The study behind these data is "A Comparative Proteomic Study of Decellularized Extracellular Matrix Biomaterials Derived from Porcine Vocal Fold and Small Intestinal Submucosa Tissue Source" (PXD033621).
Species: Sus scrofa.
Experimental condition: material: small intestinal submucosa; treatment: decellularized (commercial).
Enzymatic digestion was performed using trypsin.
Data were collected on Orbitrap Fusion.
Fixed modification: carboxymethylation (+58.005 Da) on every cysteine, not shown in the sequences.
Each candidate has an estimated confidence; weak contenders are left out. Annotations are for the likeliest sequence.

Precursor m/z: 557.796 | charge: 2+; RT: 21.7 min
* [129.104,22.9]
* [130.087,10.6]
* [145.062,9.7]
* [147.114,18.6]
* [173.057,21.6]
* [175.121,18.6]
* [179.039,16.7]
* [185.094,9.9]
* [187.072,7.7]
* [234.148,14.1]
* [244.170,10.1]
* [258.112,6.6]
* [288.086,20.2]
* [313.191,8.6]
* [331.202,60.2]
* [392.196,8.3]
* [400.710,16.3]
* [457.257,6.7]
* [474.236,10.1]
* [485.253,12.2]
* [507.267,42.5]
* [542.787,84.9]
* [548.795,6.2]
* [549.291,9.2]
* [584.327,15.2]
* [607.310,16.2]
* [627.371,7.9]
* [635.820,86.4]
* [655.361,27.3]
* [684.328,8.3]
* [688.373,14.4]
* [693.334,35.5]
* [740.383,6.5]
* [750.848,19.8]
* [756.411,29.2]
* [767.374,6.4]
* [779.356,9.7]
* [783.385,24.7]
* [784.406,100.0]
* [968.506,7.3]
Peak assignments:
147.11  y1+
234.15  y2+
331.20  y3+
485.25  b4+
584.33  b5+
655.36  b6+
784.41  b7+
129.10  y1-H2O+
130.09  y1-NH3+
313.19  y3-H2O+
767.37  b7-NH3+
457.26  a4+
756.41  a7+
548.80  prec-H2O++
549.29  prec-NH3++
Top hit: RDNVVAEPSK 0.99
PTMs: none
Chemical formula: C46H79N15O17
Cleavages seen: 6 of 9
Observed mass: 1113.577 Da